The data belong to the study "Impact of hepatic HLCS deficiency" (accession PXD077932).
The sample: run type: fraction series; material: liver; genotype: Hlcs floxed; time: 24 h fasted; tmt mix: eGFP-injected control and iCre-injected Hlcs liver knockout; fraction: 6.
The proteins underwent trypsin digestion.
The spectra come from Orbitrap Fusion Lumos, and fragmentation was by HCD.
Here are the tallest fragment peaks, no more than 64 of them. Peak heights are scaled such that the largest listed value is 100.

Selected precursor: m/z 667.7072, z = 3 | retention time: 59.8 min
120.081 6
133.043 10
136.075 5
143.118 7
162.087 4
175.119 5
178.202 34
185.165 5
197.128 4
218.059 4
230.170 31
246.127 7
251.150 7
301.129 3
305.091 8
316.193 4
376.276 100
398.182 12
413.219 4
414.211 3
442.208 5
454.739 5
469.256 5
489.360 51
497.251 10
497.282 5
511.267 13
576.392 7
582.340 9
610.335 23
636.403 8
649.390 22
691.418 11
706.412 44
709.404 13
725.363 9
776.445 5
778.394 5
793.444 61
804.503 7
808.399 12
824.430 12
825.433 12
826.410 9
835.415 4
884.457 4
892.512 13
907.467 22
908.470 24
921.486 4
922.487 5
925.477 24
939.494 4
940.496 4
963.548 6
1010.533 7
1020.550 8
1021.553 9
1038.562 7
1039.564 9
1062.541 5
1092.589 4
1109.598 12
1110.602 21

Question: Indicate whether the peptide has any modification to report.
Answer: Yes: carbamidomethylation on C14 and a TMT 6/10/11-plex tag on K16.

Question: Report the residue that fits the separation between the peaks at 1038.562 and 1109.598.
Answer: Measured gap 71.036 versus residue mass 71.037: a match to alanine (A).

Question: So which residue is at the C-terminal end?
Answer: Lysine, written K.

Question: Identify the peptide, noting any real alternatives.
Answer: VPYHLVDTIAVSGC[Carbamidomethyl]LK[TMT6plex] (0.99)

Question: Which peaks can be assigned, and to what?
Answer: 376.276 (y1), 793.444 (y5), 489.360 (y2), 706.412 (y4), 230.170 (intact tag), 908.470 (b8-H2O isotope), 925.477 (b8), 610.335 (b5), 907.467 (b8-H2O), 649.390 (y3), 709.404 (b6), 511.267 (PYHL internal), 892.512 (y6), 398.182 (PYH internal), 825.433 (b7 isotope), 1109.598 (b10), 824.430 (b7), 497.251 (b4), 133.043 (imm C(cam)), 582.340 (a5), 1021.553 (b9-H2O isotope), 725.363 (PYHLVD internal), 1020.550 (b9-H2O), 305.091 (SGC[Carbamidomethyl] internal), 251.150 (HL internal), 1038.562 (b9), 963.548 (y7), 469.256 (a4), 136.075 (imm Y), 218.059 (GC[Carbamidomethyl] internal), 197.128 (b2), 301.129 (YH internal), 414.211 (YHL internal)

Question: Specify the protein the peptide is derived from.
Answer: Galectin-9 (Lgals9, O08573), residues 125 to 140.

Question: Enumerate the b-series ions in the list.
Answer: b2, b4, b5, b6, b7, b8, b9 and b10.

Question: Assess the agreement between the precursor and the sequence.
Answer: The calculated value is m/z 667.7062, and the resulting error is +1.5 ppm.

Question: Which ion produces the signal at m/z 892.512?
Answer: For m/z 892.512, the assignment is y6: the last 6 residues (VSGCLK), charge 1+.